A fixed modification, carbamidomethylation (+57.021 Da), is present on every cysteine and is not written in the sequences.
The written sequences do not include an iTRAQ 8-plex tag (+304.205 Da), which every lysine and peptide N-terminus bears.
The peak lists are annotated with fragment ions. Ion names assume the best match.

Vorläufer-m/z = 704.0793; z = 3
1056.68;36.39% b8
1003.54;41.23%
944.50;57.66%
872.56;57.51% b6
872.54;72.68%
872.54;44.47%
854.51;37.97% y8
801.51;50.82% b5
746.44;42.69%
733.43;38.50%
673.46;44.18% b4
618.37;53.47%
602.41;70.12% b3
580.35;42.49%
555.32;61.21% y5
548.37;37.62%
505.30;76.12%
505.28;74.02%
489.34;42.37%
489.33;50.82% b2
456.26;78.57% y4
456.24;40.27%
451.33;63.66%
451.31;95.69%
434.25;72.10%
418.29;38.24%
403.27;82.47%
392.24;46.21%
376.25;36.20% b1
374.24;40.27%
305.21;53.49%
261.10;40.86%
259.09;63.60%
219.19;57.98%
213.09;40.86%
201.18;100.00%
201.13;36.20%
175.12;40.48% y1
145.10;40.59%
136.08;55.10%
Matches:
1) ALIAQALAAEVTVVPPSR (confidence 99%)
Elemental formula: C88[13C]7H164N25[15N]O27
Precursor mass error: -14.4 ppm
Cleavages seen: 11 of 17
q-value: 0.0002
Neutral mass: 2109.216 Da
Order not shown by the fragments: L7-A8, A9-E10, V11-V13, P15-S17

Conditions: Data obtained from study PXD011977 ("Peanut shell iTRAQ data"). organism=Arachis hypogaea. The enzyme used for digestion was trypsin. What were the spectra measured on? TripleTOF 5600.